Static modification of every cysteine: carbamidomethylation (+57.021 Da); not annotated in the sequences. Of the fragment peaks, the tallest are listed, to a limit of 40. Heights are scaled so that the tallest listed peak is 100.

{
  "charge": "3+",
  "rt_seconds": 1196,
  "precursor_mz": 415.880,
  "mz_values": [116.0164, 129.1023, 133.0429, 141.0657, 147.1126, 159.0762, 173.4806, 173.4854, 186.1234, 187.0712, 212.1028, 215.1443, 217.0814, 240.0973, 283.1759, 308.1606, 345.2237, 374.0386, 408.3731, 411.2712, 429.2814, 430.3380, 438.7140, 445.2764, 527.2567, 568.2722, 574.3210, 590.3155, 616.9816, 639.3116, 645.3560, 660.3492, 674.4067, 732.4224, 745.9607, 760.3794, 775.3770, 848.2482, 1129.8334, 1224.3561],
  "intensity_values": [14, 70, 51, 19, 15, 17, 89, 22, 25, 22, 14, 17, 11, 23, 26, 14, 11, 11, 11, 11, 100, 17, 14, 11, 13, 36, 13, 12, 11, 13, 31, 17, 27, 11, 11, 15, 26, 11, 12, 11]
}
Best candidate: QQITDACPGKK
How sure: 0.99
Modified residues: only the fixed ones; Cleavages seen: 5 of 10; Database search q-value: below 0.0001; Species: Chlamydomonas reinhardtii; Residues the ladder does not order: Q1-I3, A6-C7, P8-K10
Marked peaks: 429.28 (y4); 129.10 (y1-H2O); 133.04 (imm C(cam)); 568.27 (b5-H2O); 283.18 (internal PGK); 775.38 (y7); 240.10 (b2-NH3); 215.14 (y4++); 660.35 (y6); 147.11 (y1); 438.71 (y8++); 639.31 (b6-H2O); 411.27 (y4-H2O)

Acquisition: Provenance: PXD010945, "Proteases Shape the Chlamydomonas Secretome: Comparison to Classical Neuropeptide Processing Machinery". Source species: Chlamydomonas reinhardtii. Sample conditions: material: soluble secretome of mating gametes; extract: SDS-PAGE gel slice, tryptic digest. Proteolytic enzyme: trypsin. Instrument: Orbitrap Fusion, HCD.